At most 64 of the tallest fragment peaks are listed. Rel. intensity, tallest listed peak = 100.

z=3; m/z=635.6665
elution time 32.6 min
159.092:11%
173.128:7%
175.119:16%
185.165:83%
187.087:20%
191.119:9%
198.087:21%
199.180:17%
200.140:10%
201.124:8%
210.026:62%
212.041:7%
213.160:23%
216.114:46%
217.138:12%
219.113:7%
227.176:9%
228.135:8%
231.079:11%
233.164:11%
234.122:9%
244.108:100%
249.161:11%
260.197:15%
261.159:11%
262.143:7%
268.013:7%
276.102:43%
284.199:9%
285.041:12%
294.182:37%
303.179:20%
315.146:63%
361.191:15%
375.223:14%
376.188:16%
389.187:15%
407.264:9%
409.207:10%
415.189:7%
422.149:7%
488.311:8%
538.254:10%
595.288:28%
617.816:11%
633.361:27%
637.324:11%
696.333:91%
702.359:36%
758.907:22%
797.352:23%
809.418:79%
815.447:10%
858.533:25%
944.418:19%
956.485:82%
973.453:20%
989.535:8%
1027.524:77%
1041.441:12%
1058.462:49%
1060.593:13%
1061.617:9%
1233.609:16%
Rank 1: SGMIIGIDENNKPELFK
Match confidence: fairly confident, 90%
Modified residues: none
Molecular formula: C84H137N21O27S
Monoisotopic mass: 1903.9713 Da
Precursor error: +3.3 ppm
Bond coverage: 8 of 16
Precursor neutral mass: 1903.978 Da
Identified fragments: 276.102 (b3) | 294.182 (y2) | 361.191 (a4) | 389.187 (b4) | 407.264 (y3) | 633.361 (y5) | 702.359 (y12++) | 758.907 (y13++) | 815.447 (y14++) | 989.535 (y8) | 1233.609 (y10)

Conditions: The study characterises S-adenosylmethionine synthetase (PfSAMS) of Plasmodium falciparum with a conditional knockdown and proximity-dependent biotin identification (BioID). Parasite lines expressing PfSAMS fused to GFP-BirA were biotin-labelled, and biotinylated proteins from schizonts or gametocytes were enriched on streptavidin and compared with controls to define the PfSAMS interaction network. Conditions of this sample: organism: Plasmodium falciparum; strain: NF54; extract: streptavidin pull-down of biotinylated proteins; method: nanoLC-MS/MS Orbitrap Exploris 480 DDA positive mode. The protease here was trypsin. How were the ions fragmented? By HCD.